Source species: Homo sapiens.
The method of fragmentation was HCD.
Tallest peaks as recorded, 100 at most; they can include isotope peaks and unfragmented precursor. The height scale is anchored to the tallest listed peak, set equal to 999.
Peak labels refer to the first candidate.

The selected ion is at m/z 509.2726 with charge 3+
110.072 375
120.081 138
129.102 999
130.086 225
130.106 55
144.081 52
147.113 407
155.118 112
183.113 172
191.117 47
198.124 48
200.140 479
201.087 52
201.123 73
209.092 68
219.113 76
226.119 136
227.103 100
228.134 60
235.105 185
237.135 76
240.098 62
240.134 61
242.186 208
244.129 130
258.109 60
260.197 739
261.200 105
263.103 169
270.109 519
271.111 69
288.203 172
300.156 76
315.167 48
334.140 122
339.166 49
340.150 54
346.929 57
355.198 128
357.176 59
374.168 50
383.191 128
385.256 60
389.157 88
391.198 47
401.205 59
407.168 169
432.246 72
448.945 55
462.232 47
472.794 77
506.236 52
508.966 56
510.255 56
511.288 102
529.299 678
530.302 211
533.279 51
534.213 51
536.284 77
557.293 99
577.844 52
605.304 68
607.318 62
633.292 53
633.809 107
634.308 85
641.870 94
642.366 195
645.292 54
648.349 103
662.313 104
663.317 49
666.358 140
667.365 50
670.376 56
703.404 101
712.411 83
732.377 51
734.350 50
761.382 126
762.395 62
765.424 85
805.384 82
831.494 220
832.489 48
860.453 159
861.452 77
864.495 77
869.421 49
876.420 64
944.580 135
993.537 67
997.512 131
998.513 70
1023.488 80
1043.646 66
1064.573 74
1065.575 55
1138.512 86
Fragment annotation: 147.113: y1, 260.197: y2, 432.246: y4, 529.299: y5, 666.358: y6, 765.424: y7, 864.495: y8, 993.537: y9, 1064.573: y10, 244.129: b2, 391.198: b3, 462.232: b4, 662.313: b6, 761.382: b7, 860.453: b8, 997.512: b9, 633.809: b12++, 129.102: y1-H2O, 130.086: y1-NH3, 242.186: y2-H2O, 511.288: y5-H2O, 648.349: y6-H2O, 226.119: b2-H2O, 227.103: b2-NH3, 374.168: b3-NH3, 645.292: b6-NH3, 270.109: int. PGD, 300.156: int. AEV, 334.140: int. DFA, 383.191: int. PGDL, 407.168: int. HPGD, 110.072: imm(H), 120.081: imm(F), 130.106: y1-H2O M+1, 261.200: y2 M+1, 271.111: int. PGD M+1, 530.302: y5 M+1, 634.308: b12++ M+1, 663.317: b6 M+1, 667.365: y6 M+1, 861.452: b8 M+1, 998.513: b9 M+1, 1065.575: y10 M+1
First choice: KDFAAEVVHPGDLK
Posterior probability: 0.99
Elemental formula: C69H108N18O21
Explained intensity: 60%
Cleavages seen: 11 of 13
Source protein: Tyrosine--tRNA ligase, cytoplasmic (YARS1, P54577)
Neutral mass: 1524.796 Da
Residues the ladder does not order: K1-D2, G11-D12